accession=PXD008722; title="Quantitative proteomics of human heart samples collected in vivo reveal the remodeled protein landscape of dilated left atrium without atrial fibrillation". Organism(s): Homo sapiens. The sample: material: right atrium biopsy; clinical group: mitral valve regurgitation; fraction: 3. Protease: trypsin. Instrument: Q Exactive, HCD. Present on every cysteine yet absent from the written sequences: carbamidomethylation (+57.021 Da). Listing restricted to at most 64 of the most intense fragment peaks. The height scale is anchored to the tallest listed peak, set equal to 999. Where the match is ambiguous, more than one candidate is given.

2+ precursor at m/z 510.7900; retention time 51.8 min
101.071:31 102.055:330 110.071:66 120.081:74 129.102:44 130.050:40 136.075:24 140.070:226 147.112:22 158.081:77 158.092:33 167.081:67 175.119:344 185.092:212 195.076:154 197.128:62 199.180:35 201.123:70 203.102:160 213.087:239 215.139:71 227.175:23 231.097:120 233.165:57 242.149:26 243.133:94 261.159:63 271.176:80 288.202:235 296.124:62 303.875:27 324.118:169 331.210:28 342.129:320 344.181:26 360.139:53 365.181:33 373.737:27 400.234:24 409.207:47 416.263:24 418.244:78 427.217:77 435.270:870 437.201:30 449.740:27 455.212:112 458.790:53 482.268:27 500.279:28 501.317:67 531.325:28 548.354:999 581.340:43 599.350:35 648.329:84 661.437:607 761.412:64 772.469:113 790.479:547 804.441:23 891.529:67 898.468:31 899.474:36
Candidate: ETELLFLR
How sure: 99%
Competing matches: none in contention
Formula: C47H77N11O14
Precursor mass error: +0.3 ppm
Matched intensity: 73%
Taxon: Homo sapiens
Measured neutral mass: 1019.565 Da
Order not fixed by the main ion series: none
Identified fragments: 548.354 (y4), 435.270 (y3), 661.437 (y5), 790.479 (y6), 175.119 (y1), 102.055 (a1), 342.129 (b3-H2O), 213.087 (b2-H2O), 288.202 (y2), 203.102 (a2), 231.097 (b2), 772.469 (y6-H2O), 455.212 (b4-H2O), 243.133 (int(EL)), 271.176 (y2-NH3), 418.244 (y3-NH3), 120.081 (Imm-F), 215.139 (int(EL-CO)), 891.529 (y7), 261.159 (int(LF)), 233.165 (int(LF-CO)), 360.139 (b3), 199.180 (int(LL-CO)), 158.092 (y1-NH3), 531.325 (y4-NH3), 344.181 (int(TEL)), 227.175 (int(LL))